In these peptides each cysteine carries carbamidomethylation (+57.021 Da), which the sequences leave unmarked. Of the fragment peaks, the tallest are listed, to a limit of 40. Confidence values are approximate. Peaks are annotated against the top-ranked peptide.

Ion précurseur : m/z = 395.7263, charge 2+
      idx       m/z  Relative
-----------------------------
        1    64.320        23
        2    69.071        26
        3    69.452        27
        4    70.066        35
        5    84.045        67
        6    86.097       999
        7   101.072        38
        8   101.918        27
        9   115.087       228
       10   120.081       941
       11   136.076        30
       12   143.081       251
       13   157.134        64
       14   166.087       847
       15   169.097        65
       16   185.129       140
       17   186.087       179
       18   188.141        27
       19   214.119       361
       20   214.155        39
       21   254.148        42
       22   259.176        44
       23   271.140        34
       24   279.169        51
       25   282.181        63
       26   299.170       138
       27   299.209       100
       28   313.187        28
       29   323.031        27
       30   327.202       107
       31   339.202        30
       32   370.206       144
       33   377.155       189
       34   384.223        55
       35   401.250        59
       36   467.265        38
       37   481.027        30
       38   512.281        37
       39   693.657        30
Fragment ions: {"84.045": "immonium Q-NH3", "86.097": "immonium L/I", "101.072": "immonium Q", "115.087": "a2+", "120.081": "immonium F", "143.081": "b2+", "157.134": "AL-CO internal", "166.087": "y1+", "185.129": "AL internal", "186.087": "GQ internal", "214.119": "b3+", "279.169": "y2+", "299.170": "LGQ internal", "299.209": "a4+", "313.187": "AALG internal", "327.202": "b4+", "370.206": "ALGQ internal", "384.223": "b5+", "512.281": "b6+"}
Top hit: AAALGQIF (confident, 99%)
Modified residues: none | Chemical formula: C37H59N9O10 | Precursor error: -0.6 ppm | Intensity explained: 84% | Backbone bonds with an ion: 6 of 7 | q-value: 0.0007 | Protein: Adenosylhomocysteinase (BJF96_g5168, A0A2J8F7L7) | Location: 268-275 | Taxon: Verticillium dahliae | Specificity: one end was not made by the enzyme | Order not shown by the fragments: none

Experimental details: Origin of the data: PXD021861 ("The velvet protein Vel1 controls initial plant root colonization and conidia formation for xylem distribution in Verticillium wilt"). Biological source: Verticillium dahliae JR2. The enzyme used for digestion was trypsin. Measurements were performed with Q Exactive HF as the instrument. The peak lists were processed by MaxQuant, which moves fragments of known charge to their 1+ m/z.